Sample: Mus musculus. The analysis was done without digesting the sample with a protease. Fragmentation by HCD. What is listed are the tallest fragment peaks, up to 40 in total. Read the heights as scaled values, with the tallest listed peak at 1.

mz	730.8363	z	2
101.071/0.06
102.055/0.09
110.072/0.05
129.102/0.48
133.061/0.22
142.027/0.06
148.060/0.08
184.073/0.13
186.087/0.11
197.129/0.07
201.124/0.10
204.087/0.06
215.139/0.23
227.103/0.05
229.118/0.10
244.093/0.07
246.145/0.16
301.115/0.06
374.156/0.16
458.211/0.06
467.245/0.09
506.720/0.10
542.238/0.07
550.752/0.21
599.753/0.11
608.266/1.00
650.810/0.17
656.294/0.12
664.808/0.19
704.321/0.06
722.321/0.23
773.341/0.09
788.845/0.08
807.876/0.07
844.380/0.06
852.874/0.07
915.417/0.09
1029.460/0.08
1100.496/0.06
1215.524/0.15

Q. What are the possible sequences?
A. {"DERDKEAANADIN": "99%"}

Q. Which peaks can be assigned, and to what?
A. 102.06 (imm E), 133.06 (y1), 186.09 (internal AN), 229.12 (y2-NH3), 246.15 (y2), 301.12 (internal NAD), 458.21 (b8++), 506.72 (b9-NH3++), 542.24 (b10-NH3++), 550.75 (b10++), 599.75 (b11-NH3++), 608.27 (b11++), 656.29 (b12-NH3++), 664.81 (b12++), 722.32 (prec-NH3++), 773.34 (b6), 844.38 (b7), 915.42 (b8), 1029.46 (b9), 1100.50 (b10), 1215.52 (b11)

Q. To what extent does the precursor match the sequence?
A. The m/z calculates to 730.8342, so the error is +2.8 ppm.

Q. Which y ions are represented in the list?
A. y1 and y2.

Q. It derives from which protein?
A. Succinate--CoA ligase [ADP-forming] subunit beta, mitochondrial (Sucla2, Q9Z2I9), residues 298 to 310.